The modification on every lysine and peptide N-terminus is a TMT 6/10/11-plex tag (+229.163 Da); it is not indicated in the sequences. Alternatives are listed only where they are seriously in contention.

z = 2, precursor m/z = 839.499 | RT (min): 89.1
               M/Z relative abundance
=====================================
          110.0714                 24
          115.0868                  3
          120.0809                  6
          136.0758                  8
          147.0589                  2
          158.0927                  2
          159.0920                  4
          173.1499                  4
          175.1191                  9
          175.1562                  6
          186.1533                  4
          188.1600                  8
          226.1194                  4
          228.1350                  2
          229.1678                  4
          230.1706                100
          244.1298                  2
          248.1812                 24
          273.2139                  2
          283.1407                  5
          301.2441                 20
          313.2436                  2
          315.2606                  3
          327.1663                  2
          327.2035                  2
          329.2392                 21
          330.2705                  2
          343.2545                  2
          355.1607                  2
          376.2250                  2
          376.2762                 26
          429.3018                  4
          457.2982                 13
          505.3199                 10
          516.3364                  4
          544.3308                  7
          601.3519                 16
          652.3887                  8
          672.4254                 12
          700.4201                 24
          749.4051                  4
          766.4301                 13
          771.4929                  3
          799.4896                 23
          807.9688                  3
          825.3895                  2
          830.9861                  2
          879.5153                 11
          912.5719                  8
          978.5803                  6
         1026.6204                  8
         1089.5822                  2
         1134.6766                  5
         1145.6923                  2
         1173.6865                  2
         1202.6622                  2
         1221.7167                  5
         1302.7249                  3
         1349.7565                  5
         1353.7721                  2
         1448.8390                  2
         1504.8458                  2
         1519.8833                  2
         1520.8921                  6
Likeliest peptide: VQSGVVINFEK
Est. probability: 99%
Chemical formula: C71[13C]8H130N16[15N]2O21
Share of listed intensity explained: 72%
Cleavages seen: 10 of 10
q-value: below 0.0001
Observed mass: 1676.983 Da
Stretches of unproven order: none
Peak annotations:
m/z 376.2762: y1+
m/z 505.3199: y2+
m/z 652.3887: y3+
m/z 766.4301: y4+
m/z 879.5153: y5+
m/z 978.5803: y6+
m/z 1134.6766: y8+
m/z 1221.7167: y9+
m/z 1349.7565: y10+
m/z 329.2392: b1+
m/z 457.2982: b2+
m/z 544.3308: b3+
m/z 601.3519: b4+
m/z 700.4201: b5+
m/z 799.4896: b6+
m/z 912.5719: b7+
m/z 1026.6204: b8+
m/z 1173.6865: b9+
m/z 1302.7249: b10+
m/z 749.4051: y4-NH3+
m/z 301.2441: a1+
m/z 429.3018: a2+
m/z 516.3364: a3+
m/z 672.4254: a5+
m/z 771.4929: a6+
m/z 1145.6923: a9+
m/z 830.9861: p-NH3++
m/z 226.1194: int(SGV-H2O)
m/z 228.1350: int(IN)
m/z 244.1298: int(SGV)
m/z 327.2035: int(VIN)
m/z 120.0809: immonium F
m/z 230.1706: cleaved tag

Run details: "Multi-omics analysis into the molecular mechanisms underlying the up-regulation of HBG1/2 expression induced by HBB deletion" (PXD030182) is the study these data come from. organism=Homo sapiens. FASP trypsin digestion, 6-plex TMT labelling, HPLC peptide fractionation, TiO2 phosphopeptide enrichment; nano-LC (EASY-nLC 1000) C18 gradient with formic acid/acetonitrile, Orbitrap Exploris 480, DDA top-15 HCD. Sample details: strain: HUDEP2; material: cells; mixed conditions: wild type and HBB knockout. The protease used was trypsin. Fragmentation mode: HCD.